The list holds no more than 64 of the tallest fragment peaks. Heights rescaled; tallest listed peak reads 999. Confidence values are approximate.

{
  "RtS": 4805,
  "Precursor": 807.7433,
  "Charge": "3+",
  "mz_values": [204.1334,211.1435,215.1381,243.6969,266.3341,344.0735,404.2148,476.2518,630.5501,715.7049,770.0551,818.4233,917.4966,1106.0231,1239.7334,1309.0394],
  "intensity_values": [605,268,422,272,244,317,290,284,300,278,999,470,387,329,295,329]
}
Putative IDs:
#1 IPTDAQSFSIGSDGKVSIVDAEGK - 60%
#2 none of these - 40%
Labelled peaks: 204.1334 -> y2, 404.2148 -> y4, 818.4233 -> y8, 917.4966 -> y9, 1106.0231 -> y22^2, 211.1435 -> b2

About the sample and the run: Organisms in this study: Escherichia coli and Bacillus subtilis subsp. subtilis 6051-HGW. The sample: strain: ATCC 6051; material: cells; medium: Bacillus minimal medium with glucose; treatment: glucose-2-13C labeling; dose: 0% 13C2 glucose (natural abundance). The protease used was trypsin. Acquired on Q Exactive Plus with HCD.